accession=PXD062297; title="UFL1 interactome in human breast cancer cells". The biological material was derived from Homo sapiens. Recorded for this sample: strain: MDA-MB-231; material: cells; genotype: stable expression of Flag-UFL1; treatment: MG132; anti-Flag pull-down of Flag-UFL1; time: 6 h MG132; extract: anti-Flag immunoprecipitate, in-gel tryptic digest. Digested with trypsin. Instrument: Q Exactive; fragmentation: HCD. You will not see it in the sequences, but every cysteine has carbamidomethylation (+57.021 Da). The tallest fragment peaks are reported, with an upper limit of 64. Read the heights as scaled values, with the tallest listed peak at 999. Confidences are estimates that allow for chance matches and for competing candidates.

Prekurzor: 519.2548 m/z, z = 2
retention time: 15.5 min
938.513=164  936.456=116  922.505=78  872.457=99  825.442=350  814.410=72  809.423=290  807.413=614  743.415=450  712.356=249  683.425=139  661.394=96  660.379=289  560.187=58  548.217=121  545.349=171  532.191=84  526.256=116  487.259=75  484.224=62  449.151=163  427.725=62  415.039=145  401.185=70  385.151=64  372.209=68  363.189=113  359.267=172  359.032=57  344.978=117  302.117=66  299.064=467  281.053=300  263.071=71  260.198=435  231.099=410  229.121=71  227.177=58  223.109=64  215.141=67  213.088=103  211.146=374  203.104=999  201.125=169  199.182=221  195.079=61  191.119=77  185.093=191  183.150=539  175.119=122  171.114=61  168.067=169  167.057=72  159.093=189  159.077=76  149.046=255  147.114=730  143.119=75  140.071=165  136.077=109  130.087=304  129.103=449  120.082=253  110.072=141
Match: TEM[Oxidation]DWVLK
Certainty: secure
Mods: oxidation on M3 | Elemental formula: C46H72N10O15S | Theoretical neutral mass: 1036.4899 Da | Mass error: +4.9 ppm | Backbone bonds with an ion: 7 of 7 | From protein: Heterogeneous nuclear ribonucleoprotein F (HNRNPF, P52597) | Organism: Homo sapiens | Precursor neutral mass: 1036.495 Da | Order not shown by the fragments: none
Fragment assignments:
y1: 147.114
y2: 260.198
y3: 359.267
y4: 545.349
y5: 660.379
y6: 807.413
y7: 936.456
b2: 231.099
y1-H2O: 129.103
y1-NH3: 130.087
y6-CH4SO: 743.415
y7-CH4SO: 872.457
b2-H2O: 213.088
a2: 203.104
p-CH4SO 2+: 487.259
int. DWV: 401.185
int. M[Oxidation]DW: 449.151
imm(W): 159.093